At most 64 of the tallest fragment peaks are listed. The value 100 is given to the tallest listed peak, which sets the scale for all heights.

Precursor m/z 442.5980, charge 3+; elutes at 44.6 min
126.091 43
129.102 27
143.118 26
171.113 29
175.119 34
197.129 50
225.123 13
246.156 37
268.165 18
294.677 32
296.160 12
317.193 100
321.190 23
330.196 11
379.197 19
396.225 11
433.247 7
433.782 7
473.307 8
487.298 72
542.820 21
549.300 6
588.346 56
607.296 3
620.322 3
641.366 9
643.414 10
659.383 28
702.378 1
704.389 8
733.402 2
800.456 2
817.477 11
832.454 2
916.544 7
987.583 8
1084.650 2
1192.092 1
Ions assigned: 704.389: y6 | 817.477: y7 +L | 916.544: y8 +V | 987.583: y9 +A | 542.820: y10^2 +P | 171.113: b2 +VA | 129.102: y1-18 | 800.456: y7-17 | 321.190: b4-18 | 143.118: a2
Likeliest peptide: VAAPAVLNDISKK
Reliability: secure
Runners-up: none
Molecular formula: C59H104N16O18; Monoisotopic mass: 1324.7715 Da; Error: +0.5 ppm; Explained intensity: 21%; Cleavages seen: 6 of 12; From protein: Protein PRRC2C (Prrc2c, Q3TLH4); Observed mass: 1324.772 Da; Order taken from the database: V1-A2, N8-K13

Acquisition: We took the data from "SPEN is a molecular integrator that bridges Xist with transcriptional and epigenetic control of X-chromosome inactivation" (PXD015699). Species: Mus musculus. Experimental condition: material: nuclear extract; extract: GFP-trap immunoprecipitate. Protease used: trypsin. Acquisition details: instrument Q Exactive HF-X, fragmentation HCD.